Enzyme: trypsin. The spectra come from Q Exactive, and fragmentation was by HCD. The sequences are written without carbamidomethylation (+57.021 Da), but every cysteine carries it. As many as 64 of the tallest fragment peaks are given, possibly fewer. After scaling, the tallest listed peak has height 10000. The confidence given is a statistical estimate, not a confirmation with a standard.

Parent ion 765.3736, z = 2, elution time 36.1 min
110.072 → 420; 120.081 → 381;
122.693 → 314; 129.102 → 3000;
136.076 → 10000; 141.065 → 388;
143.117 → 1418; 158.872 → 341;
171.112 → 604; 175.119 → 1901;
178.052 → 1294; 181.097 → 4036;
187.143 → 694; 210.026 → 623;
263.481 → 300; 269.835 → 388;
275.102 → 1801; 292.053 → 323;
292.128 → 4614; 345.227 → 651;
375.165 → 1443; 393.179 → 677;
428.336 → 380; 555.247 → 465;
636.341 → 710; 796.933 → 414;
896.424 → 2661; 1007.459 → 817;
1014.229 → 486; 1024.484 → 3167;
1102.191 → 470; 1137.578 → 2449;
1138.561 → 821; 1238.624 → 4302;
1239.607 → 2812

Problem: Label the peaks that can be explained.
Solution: 136.076 imm Y; 143.117 internal GL-CO; 171.112 internal GL; 175.119 y1; 275.102 b2-NH3; 292.128 b2; 345.227 y3; 375.165 b3-H2O; 393.179 b3; 636.341 y5; 896.424 y7; 1007.459 y8-NH3; 1024.484 y8; 1137.578 y9; 1238.624 y10

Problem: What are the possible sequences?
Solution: YQTLQMEYQGLR
Posterior probability: 99%
Other possibilities: none in contention

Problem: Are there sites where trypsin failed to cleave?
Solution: Zero missed sites.

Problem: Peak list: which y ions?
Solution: y1, y3, y5, y7, y8, y9 and y10.